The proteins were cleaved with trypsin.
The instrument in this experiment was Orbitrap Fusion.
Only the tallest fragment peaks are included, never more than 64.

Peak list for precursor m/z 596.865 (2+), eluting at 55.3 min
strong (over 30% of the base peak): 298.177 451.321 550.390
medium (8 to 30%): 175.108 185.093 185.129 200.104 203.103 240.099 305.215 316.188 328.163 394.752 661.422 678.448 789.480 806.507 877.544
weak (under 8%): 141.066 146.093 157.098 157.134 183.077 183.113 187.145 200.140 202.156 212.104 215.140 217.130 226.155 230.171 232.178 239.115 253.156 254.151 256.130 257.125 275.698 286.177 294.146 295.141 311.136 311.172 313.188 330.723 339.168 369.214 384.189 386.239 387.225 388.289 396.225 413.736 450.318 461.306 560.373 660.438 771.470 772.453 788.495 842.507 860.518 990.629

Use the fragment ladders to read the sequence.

A neutral mass of 1191.715 Da follows from the precursor at m/z 596.865 with charge 2+.

The y-ion series, read from the C-terminus, with a start of 19.018 (water plus a proton):
y1 451.321: +432.303 = K(+304.21)
y2 550.390: +99.069 = V
y3 678.448: +128.058 = Q
y4 806.507: +128.059 = Q
y5 877.544: +71.037 = A
y6 990.629: +113.085 = L/I
Intact peptide (MH+) less the final y ion: 202.09 = possibly A + M, or C + V, or T + T

We read the b series from the N-terminus, starting from a proton (1.007):
b2 203.103: +202.096 = possibly A + M, or C + V, or T + T
b3 316.188: +113.085 = L/I
b4 387.225: +71.037 = A

Result: <202.096>LAQQVK[+304.2071], incomplete where a mass is shown. L is written for L/I.

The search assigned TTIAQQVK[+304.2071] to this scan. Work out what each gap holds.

TT weighs 202.095, for the gap of 202.096.
The peptide's calculated mass is 1191.715 Da.

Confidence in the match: 0.99
Explained peaks: y1 = 451.32, y2 = 550.39, b3-H2O = 298.18, b2 = 203.10, b2-H2O = 185.09, y3 = 678.45, y3-NH3 = 661.42, y4-NH3 = 789.48, int AQ = 200.10, a2 = 175.11, y5 = 877.54, b3 = 316.19, y4 = 806.51, int AQQ = 328.16, whole tag = 305.22, int IA = 185.13, b4 = 387.23, int QQ = 257.13, int TI-CO = 187.15, y3-H2O = 660.44, int IAQ = 313.19, int IA-CO = 157.13, int TI = 215.14, b4-H2O = 369.21, y5-NH3 = 860.52, y4-H2O = 788.50, int TIA = 286.18, y6 = 990.63